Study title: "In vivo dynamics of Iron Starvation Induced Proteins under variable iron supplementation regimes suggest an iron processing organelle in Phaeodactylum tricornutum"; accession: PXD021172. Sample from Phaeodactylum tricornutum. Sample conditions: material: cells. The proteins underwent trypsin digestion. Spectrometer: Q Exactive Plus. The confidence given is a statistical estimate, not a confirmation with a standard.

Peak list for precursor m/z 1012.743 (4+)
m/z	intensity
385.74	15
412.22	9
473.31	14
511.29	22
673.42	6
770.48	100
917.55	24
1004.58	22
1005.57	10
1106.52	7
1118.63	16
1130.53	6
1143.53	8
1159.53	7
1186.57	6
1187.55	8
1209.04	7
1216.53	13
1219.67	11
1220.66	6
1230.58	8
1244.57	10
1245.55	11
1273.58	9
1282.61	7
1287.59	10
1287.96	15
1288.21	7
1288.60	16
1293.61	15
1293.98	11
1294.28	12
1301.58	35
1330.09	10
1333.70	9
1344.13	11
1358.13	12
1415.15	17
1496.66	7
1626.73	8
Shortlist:
- AVGDDVDVYSFRGDEEREFVMANLNTNSFPTVNVIK	highly likely
Modified residues: none | Matched intensity: 65% | Cleavages seen: 15 of 35 | Protein match: Thioredoxin domain-containing protein (PTTT1_LOCUS42980, A0A8J9TVJ6) | Protein positions: 65-100 | Organism: Phaeodactylum tricornutum | Precursor neutral mass: 4046.943 Da
Labelled peaks: 385.74 [y7++] | 412.22 [int PTVN] | 473.31 [y4] | 511.29 [int PTVNV] | 673.42 [y6] | 770.48 [y7] | 917.55 [y8] | 1004.58 [y9] | 1118.63 [y10] | 1143.53 [b20++] | 1159.53 [b31+++] | 1209.04 [b21++] | 1219.67 [y11] | 1230.58 [b33+++] | 1244.57 [b22++] | 1301.58 [b23++] | 1333.70 [y12] | 1358.13 [b24++] | 1415.15 [b25++] | 1496.66 [b14]